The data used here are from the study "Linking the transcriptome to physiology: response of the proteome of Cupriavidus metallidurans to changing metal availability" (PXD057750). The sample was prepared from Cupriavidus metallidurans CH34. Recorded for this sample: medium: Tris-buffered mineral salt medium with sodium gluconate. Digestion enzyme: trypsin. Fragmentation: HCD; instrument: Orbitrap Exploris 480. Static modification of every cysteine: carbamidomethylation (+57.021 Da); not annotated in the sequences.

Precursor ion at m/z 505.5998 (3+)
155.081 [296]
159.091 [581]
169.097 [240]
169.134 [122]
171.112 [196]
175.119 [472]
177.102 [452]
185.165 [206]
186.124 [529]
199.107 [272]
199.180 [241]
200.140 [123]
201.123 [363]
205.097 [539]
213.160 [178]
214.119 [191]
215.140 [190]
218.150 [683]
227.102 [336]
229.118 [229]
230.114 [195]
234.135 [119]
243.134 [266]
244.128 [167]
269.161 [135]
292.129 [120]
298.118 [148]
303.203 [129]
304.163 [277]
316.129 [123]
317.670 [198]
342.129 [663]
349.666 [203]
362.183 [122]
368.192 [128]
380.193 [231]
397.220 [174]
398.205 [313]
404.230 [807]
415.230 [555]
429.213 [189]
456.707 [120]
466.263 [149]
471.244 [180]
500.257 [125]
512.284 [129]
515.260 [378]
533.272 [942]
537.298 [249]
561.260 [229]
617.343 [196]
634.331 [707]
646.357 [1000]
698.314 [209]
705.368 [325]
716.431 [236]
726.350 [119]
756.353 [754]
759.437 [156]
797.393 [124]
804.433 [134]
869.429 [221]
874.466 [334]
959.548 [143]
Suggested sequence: GKTQPEDIIEWAK
Confidence: firm
Also possible: n/a
Chemical formula: C68H107N17O22
Monoisotopic mass: 1513.7777 Da
Mass error: -0.1 ppm
Backbone bonds with an ion: 9 of 12
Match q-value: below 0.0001
From protein: Long-chain-fatty-acid-CoA ligase (Acyl-CoA synthetase (AMP-forming)/AMP-acid ligase II) (fadD, Q1LK14)
Measured neutral mass: 1513.778 Da
Peak assignments: 159.09 (Imm-W), 169.10 (b2-17), 186.12 (b2), 199.11 (int. PE-28), 200.14 (y2-18), 201.12 (y2-17), 215.14 (int. IE-28), 218.15 (y2), 227.10 (int. PE), 229.12 (int. DI), 230.11 (int. TQ), 243.13 (int. IE), 269.16 (b3-18), 298.12 (int. EW-18), 316.13 (int. EW), 342.13 (int. PED), 397.22 (b4-18), 398.21 (b4-17), 404.23 (y3), 415.23 (b4), 429.21 (int. IEW), 471.24 (int. EDII), 512.28 (b5), 515.26 (y4-18), 533.27 (y4), 646.36 (y5), 756.35 (b7), 759.44 (y6), 869.43 (b8), 874.47 (y7)